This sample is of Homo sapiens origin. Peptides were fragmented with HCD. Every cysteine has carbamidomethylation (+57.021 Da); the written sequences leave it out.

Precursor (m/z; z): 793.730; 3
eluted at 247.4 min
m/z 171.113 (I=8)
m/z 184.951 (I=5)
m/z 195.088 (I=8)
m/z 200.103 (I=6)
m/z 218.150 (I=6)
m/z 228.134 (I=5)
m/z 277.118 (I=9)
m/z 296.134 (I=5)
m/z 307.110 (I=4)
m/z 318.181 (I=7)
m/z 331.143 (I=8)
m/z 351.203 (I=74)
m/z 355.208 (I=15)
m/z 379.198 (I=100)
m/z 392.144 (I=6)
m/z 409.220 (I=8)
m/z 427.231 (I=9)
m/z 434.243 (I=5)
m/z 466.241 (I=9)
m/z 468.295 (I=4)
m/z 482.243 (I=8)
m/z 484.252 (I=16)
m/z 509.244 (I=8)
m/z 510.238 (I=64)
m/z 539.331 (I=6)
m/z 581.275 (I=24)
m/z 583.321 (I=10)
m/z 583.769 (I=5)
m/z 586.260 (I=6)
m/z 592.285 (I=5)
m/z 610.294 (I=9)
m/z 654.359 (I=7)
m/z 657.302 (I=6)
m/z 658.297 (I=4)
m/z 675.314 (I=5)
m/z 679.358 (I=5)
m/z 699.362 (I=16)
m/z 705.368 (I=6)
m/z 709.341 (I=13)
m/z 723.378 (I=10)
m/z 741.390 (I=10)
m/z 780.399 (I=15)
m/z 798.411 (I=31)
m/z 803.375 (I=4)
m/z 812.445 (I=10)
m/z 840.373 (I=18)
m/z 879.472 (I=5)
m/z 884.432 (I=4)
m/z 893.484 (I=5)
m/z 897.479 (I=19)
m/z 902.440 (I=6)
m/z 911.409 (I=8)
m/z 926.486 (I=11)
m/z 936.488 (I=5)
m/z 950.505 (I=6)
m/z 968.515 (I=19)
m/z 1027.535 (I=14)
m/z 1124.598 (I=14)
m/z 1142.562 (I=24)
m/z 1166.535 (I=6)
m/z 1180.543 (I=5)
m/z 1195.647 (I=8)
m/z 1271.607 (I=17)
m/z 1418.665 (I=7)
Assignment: [Gln->pyro-Glu]-QPGLMAQMATTAAGVAVGSAVGHTLG - firm, 99%
Theoretical neutral mass: 2378.1723 Da; Share of listed intensity explained: 69%; Bonds covered: 17 of 25; Species: Homo sapiens; Order taken from the database: Q1-G3, T10-A12, G14-V15, H23-G26
Fragment matches: 379.20 b4; 351.20 a4; 510.24 b5; 798.41 y9; 581.28 b6; 968.52 y11; 897.48 y10; 840.37 b8; 484.25 y5; 780.40 y9-18; 1124.60 y13; 709.34 b7; 583.32 y6; 723.38 y8-18; 741.39 y8; 427.23 y4; 466.24 y5-18; 171.11 y2-18; 331.14 internal MAQ; 482.24 a5; 409.22 y4-18; 1195.65 y14; 911.41 b9; 195.09 internal GH; 654.36 y7; 950.51 y11-18; 705.37 y23(3+); 200.10 internal AQ; 1166.54 b12-18; 228.13 internal AGV; 879.47 y10-18; 296.13 internal GHT